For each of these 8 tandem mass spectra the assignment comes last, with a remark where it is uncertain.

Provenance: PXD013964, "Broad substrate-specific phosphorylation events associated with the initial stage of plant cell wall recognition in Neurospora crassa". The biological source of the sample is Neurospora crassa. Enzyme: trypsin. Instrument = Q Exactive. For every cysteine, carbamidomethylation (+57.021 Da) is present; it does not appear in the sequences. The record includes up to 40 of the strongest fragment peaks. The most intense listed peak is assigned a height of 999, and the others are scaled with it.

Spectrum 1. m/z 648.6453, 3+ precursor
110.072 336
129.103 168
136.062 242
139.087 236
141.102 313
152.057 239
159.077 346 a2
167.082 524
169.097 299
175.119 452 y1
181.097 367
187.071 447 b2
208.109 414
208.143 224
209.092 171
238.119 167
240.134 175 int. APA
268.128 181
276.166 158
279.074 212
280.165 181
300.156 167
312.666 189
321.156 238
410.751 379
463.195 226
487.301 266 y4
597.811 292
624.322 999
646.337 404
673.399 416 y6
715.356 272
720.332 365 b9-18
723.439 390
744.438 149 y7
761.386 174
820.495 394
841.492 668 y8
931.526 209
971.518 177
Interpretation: EGPGSAPAAPST(ph)PASVIAQR
Confidence: 0.40
Could also be: EGPGSAPAAPS(ph)TPASVIAQR (0.25); EGPGS(ph)APAAPSTPASVIAQR (0.20)

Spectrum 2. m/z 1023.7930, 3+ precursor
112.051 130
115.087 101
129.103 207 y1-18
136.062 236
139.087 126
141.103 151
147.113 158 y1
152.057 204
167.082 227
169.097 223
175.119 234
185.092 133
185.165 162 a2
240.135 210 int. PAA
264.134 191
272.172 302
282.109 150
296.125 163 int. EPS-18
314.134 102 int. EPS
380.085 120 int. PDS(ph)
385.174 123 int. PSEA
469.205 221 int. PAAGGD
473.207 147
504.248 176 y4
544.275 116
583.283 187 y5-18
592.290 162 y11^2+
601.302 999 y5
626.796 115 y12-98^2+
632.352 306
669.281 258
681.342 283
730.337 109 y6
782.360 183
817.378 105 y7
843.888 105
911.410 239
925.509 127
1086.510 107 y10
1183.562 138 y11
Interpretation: VIPAAGGDAEIEPSEAPDS(ph)PPATSEPPMEK
Confidence: 0.85

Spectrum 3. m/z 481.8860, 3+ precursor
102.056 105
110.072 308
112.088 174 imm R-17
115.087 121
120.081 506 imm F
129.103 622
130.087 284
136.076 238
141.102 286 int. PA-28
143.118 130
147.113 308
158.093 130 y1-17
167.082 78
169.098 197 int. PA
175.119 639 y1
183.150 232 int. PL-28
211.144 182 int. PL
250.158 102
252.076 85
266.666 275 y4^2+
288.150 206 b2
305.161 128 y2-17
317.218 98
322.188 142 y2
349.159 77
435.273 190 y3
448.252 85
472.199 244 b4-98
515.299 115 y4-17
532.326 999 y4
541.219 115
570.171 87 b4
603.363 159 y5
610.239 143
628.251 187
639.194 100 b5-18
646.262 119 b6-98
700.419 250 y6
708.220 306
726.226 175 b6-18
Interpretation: RMS(ph)DSSPAPLFR
Confidence: 0.95

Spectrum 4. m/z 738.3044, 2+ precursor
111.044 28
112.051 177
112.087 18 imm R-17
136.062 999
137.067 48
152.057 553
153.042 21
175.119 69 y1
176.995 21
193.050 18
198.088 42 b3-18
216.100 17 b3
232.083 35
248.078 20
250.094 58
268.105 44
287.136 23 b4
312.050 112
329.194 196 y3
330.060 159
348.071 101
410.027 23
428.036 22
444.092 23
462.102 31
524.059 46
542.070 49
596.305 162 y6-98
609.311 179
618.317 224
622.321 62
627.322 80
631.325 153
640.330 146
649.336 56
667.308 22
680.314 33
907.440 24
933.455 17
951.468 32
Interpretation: GSAAATS(ph)RPTS(ph)PGR
Confidence: 0.40
Could also be: GSAAAT(ph)SRPTS(ph)PGR (0.30); GSAAATSRPT(ph)S(ph)PGR (0.05)

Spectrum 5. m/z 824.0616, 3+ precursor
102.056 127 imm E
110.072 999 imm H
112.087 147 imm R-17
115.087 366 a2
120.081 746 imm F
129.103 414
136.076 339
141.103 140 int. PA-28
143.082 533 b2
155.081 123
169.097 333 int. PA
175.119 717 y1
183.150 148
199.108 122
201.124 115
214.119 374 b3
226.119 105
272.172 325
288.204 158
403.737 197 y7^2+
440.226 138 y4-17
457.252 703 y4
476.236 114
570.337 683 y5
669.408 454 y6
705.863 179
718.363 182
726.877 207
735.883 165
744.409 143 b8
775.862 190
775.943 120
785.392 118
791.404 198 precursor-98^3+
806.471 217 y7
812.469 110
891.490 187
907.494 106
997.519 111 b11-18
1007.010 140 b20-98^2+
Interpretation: AAAFGIGRPSSHDES(ph)THVLPANR
Confidence: 0.35
Could also be: AAAFGIGRPSS(ph)HDESTHVLPANR (0.25); AAAFGIGRPS(ph)SHDESTHVLPANR (0.25); AAAFGIGRPSSHDEST(ph)HVLPANR (0.05)

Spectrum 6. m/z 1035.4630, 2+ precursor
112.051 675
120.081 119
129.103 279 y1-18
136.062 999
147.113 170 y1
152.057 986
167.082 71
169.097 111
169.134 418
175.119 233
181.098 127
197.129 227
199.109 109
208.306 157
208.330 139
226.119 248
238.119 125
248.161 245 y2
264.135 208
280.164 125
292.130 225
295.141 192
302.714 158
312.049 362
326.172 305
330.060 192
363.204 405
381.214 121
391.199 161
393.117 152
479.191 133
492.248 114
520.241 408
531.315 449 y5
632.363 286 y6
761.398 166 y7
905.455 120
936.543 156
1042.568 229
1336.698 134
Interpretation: (ac)-S(ph)TPVEPQS(ph)PALETPSVTK
Confidence: 0.65
Could also be: (ac)-ST(ph)PVEPQS(ph)PALETPSVTK (0.20)

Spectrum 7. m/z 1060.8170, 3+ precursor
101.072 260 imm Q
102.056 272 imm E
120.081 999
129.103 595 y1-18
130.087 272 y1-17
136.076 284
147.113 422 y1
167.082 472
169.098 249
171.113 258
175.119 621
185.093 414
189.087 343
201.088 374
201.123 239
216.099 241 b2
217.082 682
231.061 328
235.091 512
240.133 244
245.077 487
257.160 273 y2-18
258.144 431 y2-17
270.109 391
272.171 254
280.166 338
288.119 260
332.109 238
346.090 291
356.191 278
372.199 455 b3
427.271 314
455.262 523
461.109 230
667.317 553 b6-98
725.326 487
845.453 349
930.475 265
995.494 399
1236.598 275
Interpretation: SQRPES(ph)PDREESS(ph)PPAQGVIIEDQLQK
Confidence: 0.40
Could also be: SQRPES(ph)PDREES(ph)SPPAQGVIIEDQLQK (0.15); SQRPESPDREES(ph)S(ph)PPAQGVIIEDQLQK (0.05)

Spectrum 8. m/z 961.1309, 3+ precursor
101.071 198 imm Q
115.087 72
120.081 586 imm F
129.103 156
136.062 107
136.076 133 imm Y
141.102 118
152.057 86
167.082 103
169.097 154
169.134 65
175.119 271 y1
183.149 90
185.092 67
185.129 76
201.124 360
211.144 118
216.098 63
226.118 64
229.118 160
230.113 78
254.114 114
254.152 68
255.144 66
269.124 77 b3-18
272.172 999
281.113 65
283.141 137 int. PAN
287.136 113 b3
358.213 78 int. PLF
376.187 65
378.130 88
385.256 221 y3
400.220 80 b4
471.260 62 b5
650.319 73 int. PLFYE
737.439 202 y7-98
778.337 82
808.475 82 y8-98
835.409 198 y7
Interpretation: ASQLASSPLFYEPSSPANGAAPVSS(ph)PLR
Confidence: 0.75
Could also be: ASQLASSPLFYEPSSPANGAAPVS(ph)SPLR (0.15)